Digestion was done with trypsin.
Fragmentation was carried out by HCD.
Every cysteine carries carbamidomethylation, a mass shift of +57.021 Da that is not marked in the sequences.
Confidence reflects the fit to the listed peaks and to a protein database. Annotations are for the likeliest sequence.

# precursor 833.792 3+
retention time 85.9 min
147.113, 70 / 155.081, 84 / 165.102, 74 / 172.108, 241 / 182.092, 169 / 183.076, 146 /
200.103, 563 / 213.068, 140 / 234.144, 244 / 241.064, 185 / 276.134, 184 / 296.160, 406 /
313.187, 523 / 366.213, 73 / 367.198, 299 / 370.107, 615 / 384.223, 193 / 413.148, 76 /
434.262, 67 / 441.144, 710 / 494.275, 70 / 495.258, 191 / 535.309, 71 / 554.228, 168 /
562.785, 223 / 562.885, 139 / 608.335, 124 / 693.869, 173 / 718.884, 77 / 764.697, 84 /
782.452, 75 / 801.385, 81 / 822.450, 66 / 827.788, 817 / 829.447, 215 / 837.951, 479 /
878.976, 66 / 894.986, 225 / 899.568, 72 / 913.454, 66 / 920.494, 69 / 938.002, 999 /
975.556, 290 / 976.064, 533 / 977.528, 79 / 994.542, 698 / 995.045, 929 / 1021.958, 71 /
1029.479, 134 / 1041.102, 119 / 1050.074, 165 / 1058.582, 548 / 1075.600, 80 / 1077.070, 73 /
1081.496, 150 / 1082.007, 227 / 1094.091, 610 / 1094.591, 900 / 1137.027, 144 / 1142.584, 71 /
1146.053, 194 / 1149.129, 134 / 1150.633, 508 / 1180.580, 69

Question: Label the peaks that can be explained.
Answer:
  147.113 y1+
  234.144 y2+
  434.262 y4+
  535.309 y5+
  920.494 y9+
  837.951 y15++
  938.002 y17++
  994.542 y18++
  1058.582 y19++
  1094.091 y20++
  1150.633 y21++
  200.103 b2+
  313.187 b3+
  384.223 b4+
  1050.074 y19-NH3++
  182.092 b2-H2O+
  183.076 b2-NH3+
  296.160 b3-NH3+
  366.213 b4-H2O+
  367.198 b4-NH3+
  494.275 b5-H2O+
  495.258 b5-NH3+
  608.335 b6-NH3+
  172.108 a2+
  827.788 parent-H2O+++
  995.045 y18++ isotope
  1094.591 y20++ isotope

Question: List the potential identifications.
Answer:
1. QALAQISLPRIICDNTGITTVSK (prob. 0.99)

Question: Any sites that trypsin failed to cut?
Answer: 1: after R10.

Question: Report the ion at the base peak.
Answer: At m/z 938.002 the ion is y17++, which denotes the last 17 residues (SLPRIICDNTGITTVSK), charge 2+.